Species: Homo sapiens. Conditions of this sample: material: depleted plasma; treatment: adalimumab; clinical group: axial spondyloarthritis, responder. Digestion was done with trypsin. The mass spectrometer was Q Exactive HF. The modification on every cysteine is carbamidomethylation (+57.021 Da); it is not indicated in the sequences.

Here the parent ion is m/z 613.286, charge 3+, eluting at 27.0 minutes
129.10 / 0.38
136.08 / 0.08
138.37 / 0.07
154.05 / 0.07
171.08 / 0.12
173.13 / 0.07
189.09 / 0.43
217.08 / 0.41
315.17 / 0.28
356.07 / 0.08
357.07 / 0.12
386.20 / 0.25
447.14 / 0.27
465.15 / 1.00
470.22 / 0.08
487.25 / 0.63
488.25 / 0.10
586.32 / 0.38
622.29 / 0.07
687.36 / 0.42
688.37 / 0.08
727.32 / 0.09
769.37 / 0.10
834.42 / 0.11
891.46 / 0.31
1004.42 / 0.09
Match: SEETKENEGFTVTAE(-18.01)GK
Confidence: 85%
Matched intensity: 62% | Backbone bonds with an ion: 8 of 16 | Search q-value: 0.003 | Precursor neutral mass: 1836.836 Da
Peak assignments:
129.10 / 0.38 y1-H2O
136.08 / 0.08 ?
138.37 / 0.07 ?
154.05 / 0.07 ?
171.08 / 0.12 ?
173.13 / 0.07 ?
189.09 / 0.43 a2
217.08 / 0.41 b2
315.17 / 0.28 y3
356.07 / 0.08 ?
357.07 / 0.12 ?
386.20 / 0.25 y4
447.14 / 0.27 ?
465.15 / 1.00 ?
470.22 / 0.08 y5-NH3
487.25 / 0.63 y5
488.25 / 0.10 ?
586.32 / 0.38 y6
622.29 / 0.07 ?
687.36 / 0.42 y7
688.37 / 0.08 ?
727.32 / 0.09 ?
769.37 / 0.10 ?
834.42 / 0.11 y8
891.46 / 0.31 y9
1004.42 / 0.09 b9